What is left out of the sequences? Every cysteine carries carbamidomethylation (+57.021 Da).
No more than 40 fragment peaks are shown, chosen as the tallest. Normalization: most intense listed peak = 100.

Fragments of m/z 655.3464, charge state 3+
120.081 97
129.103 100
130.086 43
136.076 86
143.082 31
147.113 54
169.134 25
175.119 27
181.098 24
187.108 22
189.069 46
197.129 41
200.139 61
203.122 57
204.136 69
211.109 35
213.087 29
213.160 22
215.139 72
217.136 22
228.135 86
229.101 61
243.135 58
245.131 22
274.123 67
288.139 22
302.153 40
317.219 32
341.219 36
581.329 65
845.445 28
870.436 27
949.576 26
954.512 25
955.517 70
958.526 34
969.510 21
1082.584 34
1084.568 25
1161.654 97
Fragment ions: 147.113 [y1]; 204.136 [y2]; 317.219 [y3]; 949.576 [y8]; 1161.654 [y10]; 581.329 [y10++]; 143.082 [b2]; 274.123 [b3]; 129.103 [y1-H2O]; 130.086 [y1-NH3]; 187.108 [y2-NH3]; 288.139 [MVG internal]; 302.153 [AMV internal]; 136.076 [Imm-Y]
Ranking:
  AAMVGMLEPDYKEVILGK: fairly high
Mods: none
Chemical formula: C88H146N20O26S2
Share of listed intensity explained: 41%
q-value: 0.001
Stretches of unproven order: V4-E8, P9-D10, Y11-I15

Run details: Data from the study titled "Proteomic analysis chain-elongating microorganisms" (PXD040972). A chain-elongating enrichment culture dominated by Clostridium kluyveri was grown in batch bioreactors with ethanol as the only substrate (or with added acetate or butyrate) to test whether the catabolic stoichiometry shifts, for example to direct ethanol-to-hexanoate conversion. Whole-cell shotgun proteomics compared biomass from the inoculum with samples taken at the start of later metabolic phases of the ethanol-only batch, each injected in technical replicate. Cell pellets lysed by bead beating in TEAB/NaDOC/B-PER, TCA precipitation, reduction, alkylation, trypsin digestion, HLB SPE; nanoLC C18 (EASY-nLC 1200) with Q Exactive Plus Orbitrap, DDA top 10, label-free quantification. Recorded for this sample: organism: Clostridium kluyveri-dominated enrichment culture; material: cell pellet; medium: mineral medium. enzyme=trypsin. Ions fragmented via HCD.